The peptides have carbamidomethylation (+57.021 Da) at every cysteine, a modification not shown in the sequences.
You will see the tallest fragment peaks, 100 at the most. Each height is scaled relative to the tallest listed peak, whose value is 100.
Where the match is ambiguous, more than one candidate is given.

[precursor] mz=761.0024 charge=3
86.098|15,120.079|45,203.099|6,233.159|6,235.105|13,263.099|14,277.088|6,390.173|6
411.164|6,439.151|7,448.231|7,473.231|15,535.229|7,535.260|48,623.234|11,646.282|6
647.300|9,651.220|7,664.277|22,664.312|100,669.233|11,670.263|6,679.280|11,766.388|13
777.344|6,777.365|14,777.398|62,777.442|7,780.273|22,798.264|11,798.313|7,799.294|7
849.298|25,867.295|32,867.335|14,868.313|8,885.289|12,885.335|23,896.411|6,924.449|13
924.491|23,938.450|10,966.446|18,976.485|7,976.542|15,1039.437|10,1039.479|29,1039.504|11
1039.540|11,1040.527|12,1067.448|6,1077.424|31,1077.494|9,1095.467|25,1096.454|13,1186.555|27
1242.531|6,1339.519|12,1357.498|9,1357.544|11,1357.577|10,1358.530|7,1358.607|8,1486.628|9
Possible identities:
* ETEDGHESPLFDFIESCLR	90%
Mods: only the fixed ones
Molecular formula: C98H145N25O36S
Calculated mass: 2280.0005 Da
Error: -6.6 ppm
Share of listed intensity explained: 52%
Bond coverage: 8 of 18
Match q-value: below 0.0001
Protein match: Coatomer subunit gamma-2 (COPG2, Q9UBF2)
Protein's organism: Homo sapiens
Neutral mass: 2279.985 Da
Residues whose order the peaks leave open: E1-S8, P9-L10, C17-R19
Ion assignments:
y5	664.312
y6	777.398
y4	535.260
immonium F	120.079
b8-H2O	867.295
y8	1039.479
y9	1186.555
b10	1095.467
b8	885.335
b7-H2O	780.273
immonium L/I	86.098
y7	924.449
b12-H2O	1339.519
b12	1357.544
b12++	679.280
b13-H2O	1486.628
y3	448.231
a2	203.099
internal GHES	411.164
b12-H2O++	670.263
b11	1242.531

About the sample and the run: The biological source of the sample is Homo sapiens. Experimental condition: material: induced pluripotent stem cells; strain: 32R1-P32. Digestion enzyme: trypsin. The instrument used was TripleTOF 5600.